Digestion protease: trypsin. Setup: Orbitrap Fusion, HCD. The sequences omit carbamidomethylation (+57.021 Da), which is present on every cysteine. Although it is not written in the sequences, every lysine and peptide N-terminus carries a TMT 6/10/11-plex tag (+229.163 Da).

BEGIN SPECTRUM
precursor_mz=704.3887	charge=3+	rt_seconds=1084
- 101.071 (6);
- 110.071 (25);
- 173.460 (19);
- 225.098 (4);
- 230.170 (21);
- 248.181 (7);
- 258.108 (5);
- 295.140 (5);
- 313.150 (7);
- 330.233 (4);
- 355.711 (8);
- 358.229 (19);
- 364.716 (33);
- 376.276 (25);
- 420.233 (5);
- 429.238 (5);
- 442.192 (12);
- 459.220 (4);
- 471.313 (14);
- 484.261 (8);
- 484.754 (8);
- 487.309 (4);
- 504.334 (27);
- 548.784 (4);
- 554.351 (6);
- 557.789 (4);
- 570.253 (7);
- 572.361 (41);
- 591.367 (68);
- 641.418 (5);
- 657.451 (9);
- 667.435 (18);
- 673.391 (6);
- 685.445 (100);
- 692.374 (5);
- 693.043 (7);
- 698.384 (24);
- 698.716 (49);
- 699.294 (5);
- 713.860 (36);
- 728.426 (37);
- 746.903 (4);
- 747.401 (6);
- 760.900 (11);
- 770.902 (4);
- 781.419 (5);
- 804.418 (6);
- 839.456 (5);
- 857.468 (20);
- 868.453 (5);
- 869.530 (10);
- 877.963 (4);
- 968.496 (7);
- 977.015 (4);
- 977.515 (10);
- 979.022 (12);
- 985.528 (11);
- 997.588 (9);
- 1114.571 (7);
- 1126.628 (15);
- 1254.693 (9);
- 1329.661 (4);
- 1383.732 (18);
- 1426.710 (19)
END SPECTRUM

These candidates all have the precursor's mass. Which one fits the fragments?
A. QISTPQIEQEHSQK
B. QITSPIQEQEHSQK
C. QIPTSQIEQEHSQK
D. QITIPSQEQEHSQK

D, which is QITIPSQEQEHSQK.

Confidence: 99%
Identified fragments: y1 = 376.28; y2 = 504.33; y3 = 591.37; y4 = 728.43; y4^2 = 364.72; y5 = 857.47; y5^2 = 429.24; y6 = 985.53; y7 = 1114.57; y7^2 = 557.79; y9 = 1329.66; y10 = 1426.71; y10^2 = 713.86; b1 = 358.23; b2 = 471.31; b3 = 572.36; b4 = 685.45; b6 = 869.53; b7 = 997.59; b8 = 1126.63; b9 = 1254.69; b10 = 1383.73; b11^2 = 760.90; b12^2 = 804.42; b13^2 = 868.45; y2-NH3 = 487.31; y4-H2O^2 = 355.71; y5-H2O = 839.46; y5-H2O^2 = 420.23; y6-NH3 = 968.50; y6-H2O^2 = 484.26; y6-NH3^2 = 484.75; y7-H2O^2 = 548.78; b3-H2O = 554.35; b4-H2O = 667.44; a1 = 330.23; a4 = 657.45; prec-H2O^3 = 698.38; prec-NH3^3 = 698.72; internal-HS = 225.10; internal-QE = 258.11; internal-PSQ-H2O = 295.14; internal-PSQ = 313.15; internal-PSQE = 442.19; internal-PSQEQ = 570.25; internal-PSQEQE = 699.29; immonium Q = 101.07; immonium H = 110.07; tag ion = 230.17